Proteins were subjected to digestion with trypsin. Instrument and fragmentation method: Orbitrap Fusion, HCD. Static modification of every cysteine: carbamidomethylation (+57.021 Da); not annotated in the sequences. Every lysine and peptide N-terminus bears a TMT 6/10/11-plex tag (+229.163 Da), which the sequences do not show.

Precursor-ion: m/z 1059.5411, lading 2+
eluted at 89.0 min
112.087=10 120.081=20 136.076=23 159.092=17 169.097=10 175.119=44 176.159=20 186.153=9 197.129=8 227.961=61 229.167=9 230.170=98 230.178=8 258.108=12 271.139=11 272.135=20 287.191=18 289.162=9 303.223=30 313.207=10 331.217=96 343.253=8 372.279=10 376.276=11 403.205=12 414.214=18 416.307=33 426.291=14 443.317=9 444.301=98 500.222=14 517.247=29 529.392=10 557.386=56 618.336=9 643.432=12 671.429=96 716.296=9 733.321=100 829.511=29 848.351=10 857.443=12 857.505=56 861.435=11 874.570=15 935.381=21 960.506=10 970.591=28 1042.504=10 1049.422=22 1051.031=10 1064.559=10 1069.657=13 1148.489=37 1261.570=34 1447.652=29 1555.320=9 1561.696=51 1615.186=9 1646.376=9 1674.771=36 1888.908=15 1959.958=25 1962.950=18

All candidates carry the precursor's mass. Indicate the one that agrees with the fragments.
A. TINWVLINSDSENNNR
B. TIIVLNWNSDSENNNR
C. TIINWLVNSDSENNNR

Answer: C
Series b and y, matched ions: 12 for A, 14 for B and 20 for C.

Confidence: 0.99
Peak labels: 175.119 = y1, 289.162 = y2, 403.205 = y3, 517.247 = y4, 733.321 = y6, 848.351 = y7, 935.381 = y8, 1049.422 = y9, 1148.489 = y10, 1261.570 = y11, 1447.652 = y12, 1561.696 = y13, 1674.771 = y14, 331.217 = b1, 444.301 = b2, 557.386 = b3, 671.429 = b4, 857.505 = b5, 970.591 = b6, 1069.657 = b7, 272.135 = y2-NH3, 500.222 = y4-NH3, 716.296 = y6-NH3, 426.291 = b2-H2O, 303.223 = a1, 416.307 = a2, 529.392 = a3, 643.432 = a4, 829.511 = a5, 1051.031 = precursor-NH3 2+, 414.214 = int INW, 112.087 = R-NH3 immonium, 159.092 = W immonium, 230.170 = whole tag